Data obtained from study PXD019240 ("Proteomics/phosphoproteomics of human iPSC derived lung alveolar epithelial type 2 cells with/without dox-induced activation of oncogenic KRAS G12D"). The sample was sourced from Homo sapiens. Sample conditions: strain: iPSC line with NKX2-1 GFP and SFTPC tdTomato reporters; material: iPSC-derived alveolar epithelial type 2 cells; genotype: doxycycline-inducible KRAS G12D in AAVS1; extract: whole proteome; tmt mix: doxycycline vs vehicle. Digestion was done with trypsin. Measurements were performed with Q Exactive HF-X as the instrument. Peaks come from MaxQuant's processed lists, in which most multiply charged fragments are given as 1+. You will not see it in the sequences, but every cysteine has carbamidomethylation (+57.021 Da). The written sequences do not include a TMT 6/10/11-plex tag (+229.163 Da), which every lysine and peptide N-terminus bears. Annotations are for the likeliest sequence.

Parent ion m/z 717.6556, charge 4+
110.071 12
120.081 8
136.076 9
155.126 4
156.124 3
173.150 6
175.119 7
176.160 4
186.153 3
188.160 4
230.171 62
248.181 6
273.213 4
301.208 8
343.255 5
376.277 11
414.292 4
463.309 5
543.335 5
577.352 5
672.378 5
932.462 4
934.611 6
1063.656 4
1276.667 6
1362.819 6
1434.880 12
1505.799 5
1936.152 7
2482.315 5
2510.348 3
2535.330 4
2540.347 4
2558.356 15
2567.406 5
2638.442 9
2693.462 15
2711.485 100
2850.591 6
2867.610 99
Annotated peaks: {"y1 +K": 376.277, "y2 +S": 463.309, "y3 +N": 577.352, "y4 +K": 934.611, "y5 +E": 1063.656, "y7 +WL": 1362.819, "y10 +SKE": 1936.152, "y15": 2567.406, "b1 +A": 301.208, "b2 +L": 414.292, "b3 +E": 543.335, "b4 +E": 672.378, "b6 +ME": 932.462, "b9 +SKE": 1505.799, "a1": 273.213, "precursor": 2867.610, "whole tag": 230.171}
Possible identities:
#1 ALEEMESKEWLEKNSK (confident, 99%)
Precursor mass error: +0.4 ppm | Matched intensity: 49% | Backbone bonds with an ion: 11 of 15 | Neutral mass: 2866.593 Da | Residues whose order the peaks leave open: M5-E6, S7-E9, W10-L11